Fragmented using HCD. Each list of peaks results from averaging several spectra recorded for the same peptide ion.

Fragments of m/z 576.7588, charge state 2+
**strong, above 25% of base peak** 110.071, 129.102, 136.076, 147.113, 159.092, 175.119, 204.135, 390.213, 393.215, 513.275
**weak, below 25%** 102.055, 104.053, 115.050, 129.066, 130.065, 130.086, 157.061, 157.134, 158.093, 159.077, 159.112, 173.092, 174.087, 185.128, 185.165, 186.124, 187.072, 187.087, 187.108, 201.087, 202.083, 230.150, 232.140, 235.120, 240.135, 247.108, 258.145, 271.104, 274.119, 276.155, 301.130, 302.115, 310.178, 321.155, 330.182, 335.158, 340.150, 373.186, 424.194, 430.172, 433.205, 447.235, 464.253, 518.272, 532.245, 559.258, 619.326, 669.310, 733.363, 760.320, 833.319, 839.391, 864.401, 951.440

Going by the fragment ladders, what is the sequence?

From precursor m/z 576.7588 and charge 2+, the neutral mass comes to 1151.503 Da.

y-ion ladder, read starting at the C-terminus, from H2O plus a proton (19.018):
y1 147.113: +128.095 = K
y2 310.178: +163.065 = Y
y3 447.235: +137.057 = H
y4 518.272: +71.037 = A
y5 619.326: +101.054 = T
y6 733.363: +114.037 = N
y7 864.401: +131.038 = M
y8 951.440: +87.039 = S
Last y -> MH+ (whole peptide): 201.07 = a gap (could be N + S, in either order)

Partial sequence: [201.07]SMNTAHYK.

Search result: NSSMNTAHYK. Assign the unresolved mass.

201.07 = NS (calculated 201.075)
Total: 1151.503 Da calculated, 1151.503 Da from the precursor.

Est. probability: 0.99
Fragment matches:
y1: 147.11
y2: 310.18
y3: 447.24
y4: 518.27
y5: 619.33
y6: 733.36
y7: 864.40
y8: 951.44
b2: 202.08
y1-H2O: 129.10
y1-NH3: 130.09
y7-NH3++: 424.19
b3-H2O: 271.10
a2: 174.09
M immonium: 104.05
H immonium: 110.07
Y immonium: 136.08